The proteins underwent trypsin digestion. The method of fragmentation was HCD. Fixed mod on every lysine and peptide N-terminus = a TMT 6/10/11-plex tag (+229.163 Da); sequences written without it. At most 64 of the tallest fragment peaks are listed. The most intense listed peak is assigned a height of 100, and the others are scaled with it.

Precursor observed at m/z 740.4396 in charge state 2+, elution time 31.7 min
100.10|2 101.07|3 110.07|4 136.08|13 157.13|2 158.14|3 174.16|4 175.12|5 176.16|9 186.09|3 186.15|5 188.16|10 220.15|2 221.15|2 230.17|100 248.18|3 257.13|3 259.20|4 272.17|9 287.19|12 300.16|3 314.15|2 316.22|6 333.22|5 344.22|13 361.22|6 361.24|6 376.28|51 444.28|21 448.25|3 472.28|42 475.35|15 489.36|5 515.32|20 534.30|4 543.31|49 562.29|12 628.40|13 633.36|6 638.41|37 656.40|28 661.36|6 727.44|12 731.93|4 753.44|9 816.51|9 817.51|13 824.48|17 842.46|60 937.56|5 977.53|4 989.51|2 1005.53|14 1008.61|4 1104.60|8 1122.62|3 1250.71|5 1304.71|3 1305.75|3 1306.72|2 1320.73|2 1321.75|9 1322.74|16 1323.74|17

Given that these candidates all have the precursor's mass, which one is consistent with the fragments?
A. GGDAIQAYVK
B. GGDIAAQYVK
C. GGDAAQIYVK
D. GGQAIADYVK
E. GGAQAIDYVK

D, namely GGQAIADYVK. b and y ions that find a matching peak: 8 for A, 8 for B, 8 for C, 16 for D and 12 for E.

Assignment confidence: almost certain, 99%
Fragment ions: 376.28 is y1 | 475.35 is y2 | 638.41 is y3 | 753.44 is y4 | 824.48 is y5 | 937.56 is y6 | 1008.61 is y7 | 287.19 is b1 | 344.22 is b2 | 472.28 is b3 | 543.31 is b4 | 656.40 is b5 | 727.44 is b6 | 842.46 is b7 | 1005.53 is b8 | 1104.60 is b9 | 259.20 is a1 | 316.22 is a2 | 444.28 is a3 | 515.32 is a4 | 628.40 is a5 | 977.53 is a8 | 731.93 is prec-NH3²⁺ | 186.09 is int. GQ | 257.13 is int. GQA | 300.16 is int. IAD | 101.07 is immonium Q | 136.08 is immonium Y | 230.17 is tag ion